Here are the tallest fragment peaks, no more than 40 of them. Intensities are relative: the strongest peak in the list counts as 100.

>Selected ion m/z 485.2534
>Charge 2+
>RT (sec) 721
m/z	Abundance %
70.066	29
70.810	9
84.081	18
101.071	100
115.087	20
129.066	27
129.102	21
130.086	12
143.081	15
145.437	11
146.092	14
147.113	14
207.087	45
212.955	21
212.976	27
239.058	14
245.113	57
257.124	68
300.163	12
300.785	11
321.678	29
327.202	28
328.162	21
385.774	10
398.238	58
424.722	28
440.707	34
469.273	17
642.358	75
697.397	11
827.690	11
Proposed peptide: GAQAPTKAPE (confidence 90%)
Modifications: none
Elemental formula: C41H68N12O15
Theoretical neutral mass: 968.4927 Da
Explained intensity: 50%
Backbone bonds with an ion: 4 of 9
From protein: Large ribosomal subunit protein eL29 (RPL29, Q58DW3)
Position in protein: 143-152
Species: Bos taurus
Ions assigned:
70.066: imm P
84.081: imm K-NH3
101.071: a2
129.066: b2
245.113: y2
257.124: b3
321.678: y6++
327.202: int PTK
328.162: b4
398.238: int APTK

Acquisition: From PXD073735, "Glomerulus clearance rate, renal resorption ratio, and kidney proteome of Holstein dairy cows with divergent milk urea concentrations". The sample derives from Bos taurus. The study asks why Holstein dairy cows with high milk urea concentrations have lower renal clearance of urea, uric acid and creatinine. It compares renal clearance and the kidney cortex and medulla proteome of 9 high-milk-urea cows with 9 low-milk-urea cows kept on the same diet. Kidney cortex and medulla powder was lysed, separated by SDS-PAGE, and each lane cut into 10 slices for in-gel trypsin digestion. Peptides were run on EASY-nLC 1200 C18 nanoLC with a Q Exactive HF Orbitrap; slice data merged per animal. Sample details: strain: German Holstein; material: kidney cortex and medulla; medium: total mixed ration, 15% crude protein. The proteins had been digested by trypsin. Measured on Q Exactive HF.